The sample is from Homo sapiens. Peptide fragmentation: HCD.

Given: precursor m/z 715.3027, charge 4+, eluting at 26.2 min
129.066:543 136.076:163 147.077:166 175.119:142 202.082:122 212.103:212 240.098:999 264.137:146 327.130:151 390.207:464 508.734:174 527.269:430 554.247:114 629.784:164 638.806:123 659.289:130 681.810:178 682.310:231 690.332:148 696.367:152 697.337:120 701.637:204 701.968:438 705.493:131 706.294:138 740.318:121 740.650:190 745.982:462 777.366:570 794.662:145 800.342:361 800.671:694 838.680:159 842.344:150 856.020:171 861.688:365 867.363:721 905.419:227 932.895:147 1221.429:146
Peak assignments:
240.098: b2-H2O
867.363: y21+++
800.671: y19+++ isotope
777.366: y6
390.207: y3
745.982: y18+++
527.269: y4
800.342: y19+++
682.310: y11++ isotope
905.419: y7
681.810: y11++
508.734: y8-NH3++
629.784: y10-NH3++
136.076: imm(Y)
327.130: b3-H2O
690.332: y5
932.895: y15++
264.137: y4++
175.119: y1
202.082: internal SN
Possible peptides: {"EQSNYDQQHDSYSQNQQSYHSQR with an M+1 precursor": "90%"}
Modifications: none
Molecular formula: C116H165N39O47
Theoretical neutral mass: 2856.1720 Da
Observed mass: 2857.182 Da (M+1 peak)